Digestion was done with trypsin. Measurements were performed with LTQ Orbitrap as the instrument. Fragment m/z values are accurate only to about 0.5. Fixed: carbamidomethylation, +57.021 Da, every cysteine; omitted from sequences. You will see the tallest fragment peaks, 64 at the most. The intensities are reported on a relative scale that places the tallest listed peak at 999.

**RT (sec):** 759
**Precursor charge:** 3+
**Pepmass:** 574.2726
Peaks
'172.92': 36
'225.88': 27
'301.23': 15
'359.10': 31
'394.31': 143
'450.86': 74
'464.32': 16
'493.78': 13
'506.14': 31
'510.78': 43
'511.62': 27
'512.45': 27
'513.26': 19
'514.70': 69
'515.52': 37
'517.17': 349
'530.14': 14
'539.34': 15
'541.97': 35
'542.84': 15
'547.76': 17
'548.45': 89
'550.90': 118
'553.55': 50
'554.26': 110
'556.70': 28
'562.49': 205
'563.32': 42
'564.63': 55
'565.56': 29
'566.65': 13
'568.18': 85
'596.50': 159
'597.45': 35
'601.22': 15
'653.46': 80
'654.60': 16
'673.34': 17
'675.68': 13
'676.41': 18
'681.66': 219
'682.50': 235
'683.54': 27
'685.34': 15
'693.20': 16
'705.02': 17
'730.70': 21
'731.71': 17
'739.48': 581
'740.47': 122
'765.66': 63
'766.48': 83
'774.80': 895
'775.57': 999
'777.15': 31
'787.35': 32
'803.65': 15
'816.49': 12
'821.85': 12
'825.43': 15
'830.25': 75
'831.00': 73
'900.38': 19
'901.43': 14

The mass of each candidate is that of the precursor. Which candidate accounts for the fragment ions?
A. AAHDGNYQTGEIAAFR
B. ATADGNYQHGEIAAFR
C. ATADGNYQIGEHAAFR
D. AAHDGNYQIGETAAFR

Answer: C
Matches (b and y ions) = 3 for A, 14 for B, 19 for C and 5 for D.

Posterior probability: 0.99
Ions assigned: b2 172.92; b4 359.10; y7 2+ 394.31; y8 2+ 450.86; y9 2+ 514.70; y14 3+ 517.17; y15 3+ 550.90; precursor-H2O 3+ 568.18; y10 2+ 596.50; y11 2+ 653.46; y12 2+ 681.66; y13 2+ 739.48; y14 2+ 774.80; y7 787.35